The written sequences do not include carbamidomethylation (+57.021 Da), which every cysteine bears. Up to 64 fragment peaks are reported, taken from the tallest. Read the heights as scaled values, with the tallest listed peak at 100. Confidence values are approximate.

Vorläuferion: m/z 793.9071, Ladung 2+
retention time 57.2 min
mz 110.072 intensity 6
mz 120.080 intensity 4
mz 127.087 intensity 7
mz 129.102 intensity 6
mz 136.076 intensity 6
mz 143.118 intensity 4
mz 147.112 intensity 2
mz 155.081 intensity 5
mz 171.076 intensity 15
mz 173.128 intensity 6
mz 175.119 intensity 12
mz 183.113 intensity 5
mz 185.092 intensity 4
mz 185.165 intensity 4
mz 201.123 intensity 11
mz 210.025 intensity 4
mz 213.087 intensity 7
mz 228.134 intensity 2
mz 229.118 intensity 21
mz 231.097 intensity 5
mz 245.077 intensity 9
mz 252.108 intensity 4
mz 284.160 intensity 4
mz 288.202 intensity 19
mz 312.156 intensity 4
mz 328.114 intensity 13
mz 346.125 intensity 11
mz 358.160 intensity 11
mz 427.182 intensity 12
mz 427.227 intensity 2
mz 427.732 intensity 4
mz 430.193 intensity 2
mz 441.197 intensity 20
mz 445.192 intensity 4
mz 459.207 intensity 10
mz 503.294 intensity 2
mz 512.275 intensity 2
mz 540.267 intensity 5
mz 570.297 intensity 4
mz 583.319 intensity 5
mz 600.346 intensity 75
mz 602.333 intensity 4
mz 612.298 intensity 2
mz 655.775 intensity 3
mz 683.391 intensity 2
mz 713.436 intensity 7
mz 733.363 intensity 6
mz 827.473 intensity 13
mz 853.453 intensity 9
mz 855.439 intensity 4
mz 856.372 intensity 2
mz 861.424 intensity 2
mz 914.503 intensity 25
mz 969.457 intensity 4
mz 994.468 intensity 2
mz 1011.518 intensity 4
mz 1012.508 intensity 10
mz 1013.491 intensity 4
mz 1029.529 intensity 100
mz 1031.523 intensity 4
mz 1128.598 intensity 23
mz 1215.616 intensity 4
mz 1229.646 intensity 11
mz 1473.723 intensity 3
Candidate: IDETVN(deam)SNIPTNLR
Reliability: 0.99
Formula: C66H111N19O26
Calculated monoisotopic mass: 1585.7948 Da
Intensity explained: 74%
Bond coverage: 12 of 13
Species: Homo sapiens
Measured neutral mass: 1585.800 Da
Order not fixed by the main ion series: T11-N12
Fragment ions:
mz 110.072 intensity 6 none
mz 120.080 intensity 4 none
mz 127.087 intensity 7 none
mz 129.102 intensity 6 none
mz 136.076 intensity 6 none
mz 143.118 intensity 4 none
mz 147.112 intensity 2 none
mz 155.081 intensity 5 none
mz 171.076 intensity 15 none
mz 173.128 intensity 6 none
mz 175.119 intensity 12 y1
mz 183.113 intensity 5 none
mz 185.092 intensity 4 none
mz 185.165 intensity 4 none
mz 201.123 intensity 11 a2
mz 210.025 intensity 4 none
mz 213.087 intensity 7 internal ET-H2O
mz 228.134 intensity 2 internal NI
mz 229.118 intensity 21 b2
mz 231.097 intensity 5 internal ET
mz 245.077 intensity 9 internal DE
mz 252.108 intensity 4 none
mz 284.160 intensity 4 none
mz 288.202 intensity 19 y2
mz 312.156 intensity 4 none
mz 328.114 intensity 13 internal DET-H2O
mz 346.125 intensity 11 internal DET
mz 358.160 intensity 11 b3
mz 427.182 intensity 12 none
mz 427.227 intensity 2 none
mz 427.732 intensity 4 none
mz 430.193 intensity 2 internal N(deam)SNI
mz 441.197 intensity 20 b4-H2O
mz 445.192 intensity 4 internal DETV
mz 459.207 intensity 10 b4
mz 503.294 intensity 2 y4
mz 512.275 intensity 2 none
mz 540.267 intensity 5 b5-H2O
mz 570.297 intensity 4 none
mz 583.319 intensity 5 y5-NH3
mz 600.346 intensity 75 y5
mz 602.333 intensity 4 none
mz 612.298 intensity 2 none
mz 655.775 intensity 3 none
mz 683.391 intensity 2 none
mz 713.436 intensity 7 y6
mz 733.363 intensity 6 none
mz 827.473 intensity 13 y7
mz 853.453 intensity 9 none
mz 855.439 intensity 4 none
mz 856.372 intensity 2 b8-H2O
mz 861.424 intensity 2 none
mz 914.503 intensity 25 y8
mz 969.457 intensity 4 b9-H2O
mz 994.468 intensity 2 none
mz 1011.518 intensity 4 y9-H2O
mz 1012.508 intensity 10 y9-NH3
mz 1013.491 intensity 4 none
mz 1029.529 intensity 100 y9
mz 1031.523 intensity 4 none
mz 1128.598 intensity 23 y10
mz 1215.616 intensity 4 none
mz 1229.646 intensity 11 y11
mz 1473.723 intensity 3 y13

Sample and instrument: The sample derives from Homo sapiens. The sample: material: lung tissue; clinical group: adjacent non-malignant lung tissue; method: nanoLC-MS/MS, Q Exactive Plus, data-dependent, label-free. Dissociation method: HCD.